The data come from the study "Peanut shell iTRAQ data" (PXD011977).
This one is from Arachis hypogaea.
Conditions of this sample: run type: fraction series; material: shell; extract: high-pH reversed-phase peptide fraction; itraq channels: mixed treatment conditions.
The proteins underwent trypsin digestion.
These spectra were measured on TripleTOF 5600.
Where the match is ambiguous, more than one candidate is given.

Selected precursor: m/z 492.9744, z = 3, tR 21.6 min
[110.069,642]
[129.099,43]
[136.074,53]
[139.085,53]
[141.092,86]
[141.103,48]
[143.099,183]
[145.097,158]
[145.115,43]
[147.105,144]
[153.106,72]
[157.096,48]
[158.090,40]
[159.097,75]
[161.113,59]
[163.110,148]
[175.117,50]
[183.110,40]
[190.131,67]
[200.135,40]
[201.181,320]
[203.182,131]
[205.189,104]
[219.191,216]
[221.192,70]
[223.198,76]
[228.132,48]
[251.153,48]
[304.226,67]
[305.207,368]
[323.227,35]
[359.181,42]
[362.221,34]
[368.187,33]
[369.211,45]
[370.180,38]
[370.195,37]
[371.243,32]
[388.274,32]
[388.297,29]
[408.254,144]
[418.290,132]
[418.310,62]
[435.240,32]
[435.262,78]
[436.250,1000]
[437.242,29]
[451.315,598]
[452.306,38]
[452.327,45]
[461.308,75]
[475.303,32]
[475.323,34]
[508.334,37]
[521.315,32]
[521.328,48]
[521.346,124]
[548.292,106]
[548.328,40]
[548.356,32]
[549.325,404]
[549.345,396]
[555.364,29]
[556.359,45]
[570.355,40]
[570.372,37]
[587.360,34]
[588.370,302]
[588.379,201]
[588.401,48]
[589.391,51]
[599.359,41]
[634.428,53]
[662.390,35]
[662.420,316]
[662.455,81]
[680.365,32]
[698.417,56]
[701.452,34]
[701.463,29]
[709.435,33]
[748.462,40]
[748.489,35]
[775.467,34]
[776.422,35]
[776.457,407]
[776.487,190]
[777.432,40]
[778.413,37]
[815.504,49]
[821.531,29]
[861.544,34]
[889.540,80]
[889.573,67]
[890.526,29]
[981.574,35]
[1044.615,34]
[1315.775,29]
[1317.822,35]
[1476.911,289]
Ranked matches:
* (itraq8)-MLLNLHK(itraq8)	99%
Modified residues: an iTRAQ 8-plex tag on the N-terminus and an iTRAQ 8-plex tag on K7 | Calculated monoisotopic mass: 1475.9108 Da | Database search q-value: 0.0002 | Precursor neutral mass: 1475.901 Da | Order not shown by the fragments: none
Fragment assignments: 436.250 -> b1, 110.069 -> imm. H, 451.315 -> y1, 776.457 -> b4, 549.345 -> b2, 662.420 -> b3, 1476.911 -> precursor, 588.379 -> y2, 408.254 -> y4++, 521.346 -> y6++, 889.540 -> b5, 634.428 -> a3, 815.504 -> y4, 701.463 -> y3